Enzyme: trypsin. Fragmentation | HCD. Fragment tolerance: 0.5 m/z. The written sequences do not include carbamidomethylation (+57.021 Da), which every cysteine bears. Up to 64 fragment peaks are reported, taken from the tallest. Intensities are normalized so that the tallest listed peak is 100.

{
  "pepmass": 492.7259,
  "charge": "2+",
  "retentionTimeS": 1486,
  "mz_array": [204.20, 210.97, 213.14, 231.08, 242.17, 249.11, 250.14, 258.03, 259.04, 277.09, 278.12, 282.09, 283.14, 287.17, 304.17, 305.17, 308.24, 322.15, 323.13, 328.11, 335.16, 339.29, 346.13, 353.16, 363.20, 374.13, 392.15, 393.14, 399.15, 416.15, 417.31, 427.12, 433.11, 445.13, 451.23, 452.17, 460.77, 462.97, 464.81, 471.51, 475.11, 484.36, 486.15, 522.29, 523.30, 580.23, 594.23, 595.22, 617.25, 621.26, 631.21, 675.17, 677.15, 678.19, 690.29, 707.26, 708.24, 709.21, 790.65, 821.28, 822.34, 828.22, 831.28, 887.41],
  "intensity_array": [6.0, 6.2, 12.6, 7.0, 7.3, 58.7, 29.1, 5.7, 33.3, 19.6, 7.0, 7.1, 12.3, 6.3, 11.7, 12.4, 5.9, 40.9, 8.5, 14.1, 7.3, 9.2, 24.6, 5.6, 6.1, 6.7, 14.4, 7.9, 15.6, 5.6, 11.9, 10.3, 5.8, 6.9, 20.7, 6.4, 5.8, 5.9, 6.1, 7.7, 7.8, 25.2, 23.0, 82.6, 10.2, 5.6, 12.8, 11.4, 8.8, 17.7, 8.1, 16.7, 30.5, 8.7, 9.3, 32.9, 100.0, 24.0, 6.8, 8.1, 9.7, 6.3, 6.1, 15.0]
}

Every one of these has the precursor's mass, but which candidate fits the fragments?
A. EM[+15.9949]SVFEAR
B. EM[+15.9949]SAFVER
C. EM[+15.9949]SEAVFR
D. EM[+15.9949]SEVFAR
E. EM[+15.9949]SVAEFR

Answer: E
A count of matched b and y ions gives 5 for A, 4 for B, 4 for C, 4 for D and 7 for E.

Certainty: very strong
Fragment assignments:
  708.24 y6
  522.29 y4
  249.11 a2
  322.15 y2
  259.04 b2-H2O
  346.13 b3-H2O
  709.21 y6 isotope
  451.23 y3
  277.09 b2
  621.26 y5
  305.17 y2-NH3
  304.17 y2-H2O
  523.30 y4 isotope
  690.29 y6-H2O
  445.13 b4-H2O
  452.17 y3 isotope
  433.11 y3-H2O